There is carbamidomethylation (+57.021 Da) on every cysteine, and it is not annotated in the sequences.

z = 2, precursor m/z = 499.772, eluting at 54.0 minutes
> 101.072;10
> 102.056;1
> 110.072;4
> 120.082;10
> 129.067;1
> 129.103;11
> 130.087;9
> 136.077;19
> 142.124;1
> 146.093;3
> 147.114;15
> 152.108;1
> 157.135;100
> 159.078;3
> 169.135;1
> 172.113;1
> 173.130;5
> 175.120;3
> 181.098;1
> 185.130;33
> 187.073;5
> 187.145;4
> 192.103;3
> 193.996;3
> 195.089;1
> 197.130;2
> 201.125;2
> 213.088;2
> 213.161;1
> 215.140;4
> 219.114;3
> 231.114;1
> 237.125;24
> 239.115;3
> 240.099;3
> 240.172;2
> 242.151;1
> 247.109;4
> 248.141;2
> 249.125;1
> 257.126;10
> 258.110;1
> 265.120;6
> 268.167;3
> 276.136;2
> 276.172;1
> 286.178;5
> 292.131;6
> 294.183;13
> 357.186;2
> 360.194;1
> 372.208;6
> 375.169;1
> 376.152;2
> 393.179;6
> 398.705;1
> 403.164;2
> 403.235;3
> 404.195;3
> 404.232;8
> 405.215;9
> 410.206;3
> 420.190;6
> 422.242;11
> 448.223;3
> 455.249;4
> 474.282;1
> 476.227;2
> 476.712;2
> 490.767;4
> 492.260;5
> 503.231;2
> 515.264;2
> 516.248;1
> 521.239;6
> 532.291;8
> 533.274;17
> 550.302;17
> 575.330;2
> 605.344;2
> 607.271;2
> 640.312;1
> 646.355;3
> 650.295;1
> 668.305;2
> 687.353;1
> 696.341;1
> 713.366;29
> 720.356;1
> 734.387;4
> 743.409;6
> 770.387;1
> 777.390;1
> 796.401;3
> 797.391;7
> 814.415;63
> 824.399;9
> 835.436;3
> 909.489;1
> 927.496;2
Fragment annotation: 101.07 = immonium Q | 120.08 = immonium F | 129.10 = y1-H2O | 130.09 = y1-NH3 | 136.08 = immonium Y | 147.11 = y1 | 157.14 = a2 | 185.13 = b2 | 187.15 = int(LT-CO) | 197.13 = int(LT-H2O) | 215.14 = int(LT) | 237.13 = int(TY-CO) | 247.11 = int(TY-H2O) | 248.14 = int(QF-CO) | 257.13 = int(QQ) | 265.12 = int(TY) | 268.17 = b3-H2O | 276.14 = int(QF) | 276.17 = y2-H2O | 286.18 = b3 | 292.13 = int(YQ) | 294.18 = y2 | 357.19 = y5(2+) | 375.17 = int(TYQ-H2O) | 393.18 = int(TYQ) | 398.71 = y6-H2O(2+) | 404.20 = int(QQF) | 404.23 = y3-H2O | 405.22 = y3-NH3 | 420.19 = int(YQQ) | 422.24 = y3 | 455.25 = y7-H2O(2+) | 490.77 = parent-H2O(2+) | 521.24 = int(TYQQ) | 532.29 = y4-H2O | 533.27 = y4-NH3 | 550.30 = y4 | 687.35 = b6-H2O | 696.34 = y5-NH3 | 713.37 = y5 | 796.40 = y6-H2O | 797.39 = y6-NH3 | 814.42 = y6 | 909.49 = y7-H2O | 927.50 = y7
Ranking:
- ALTYQQFK | 0.99
Modifications: none; Elemental formula: C47H71N11O13; Monoisotopic mass: 997.5233 Da; Bond coverage: 7 of 7; Protein's organism: Homo sapiens

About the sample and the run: The sample was taken from Homo sapiens. Sample details: material: saliva; clinical group: healthy; fraction: 1. Fragmentation technique: HCD.